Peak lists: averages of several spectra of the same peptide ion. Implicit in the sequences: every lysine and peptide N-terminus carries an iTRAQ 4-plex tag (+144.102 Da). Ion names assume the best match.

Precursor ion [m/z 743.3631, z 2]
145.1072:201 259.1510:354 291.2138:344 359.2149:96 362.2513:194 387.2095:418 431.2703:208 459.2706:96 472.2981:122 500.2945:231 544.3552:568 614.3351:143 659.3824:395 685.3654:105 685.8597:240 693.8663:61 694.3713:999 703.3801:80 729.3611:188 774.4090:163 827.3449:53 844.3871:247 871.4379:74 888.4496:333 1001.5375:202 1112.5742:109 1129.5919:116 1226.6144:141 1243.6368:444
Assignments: y1+ at 291.2138, y2+ at 362.2513, b1+ at 259.1510, b2+ at 387.2095, b3+ at 500.2945, b4+ at 614.3351, b5+ at 729.3611, b6+ at 844.3871, y3-H3PO4+ at 431.2703, y4-H3PO4+ at 544.3552, y5-H3PO4+ at 659.3824, y6-H3PO4+ at 774.4090, y7-H3PO4+ at 888.4496, y8-H3PO4+ at 1001.5375, y9-H3PO4+ at 1129.5919, a2+ at 359.2149, a3+ at 472.2981, prec-H3PO4++ at 694.3713, tag ion at 145.1072
Peptide matches:
1) NQLNDDIS(ph)AK 99%
Modified residues: phosphorylation on S8 | Elemental formula: C53[13C]6H101N16[15N]2O24P | Calculated mass: 1484.7116 Da | Matched intensity: 80% | Cleavages seen: 8 of 9 | Residues the ladder does not order: I7-S8

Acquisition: The specimen is from Plasmodium falciparum. Spectra were acquired by HCD fragmentation.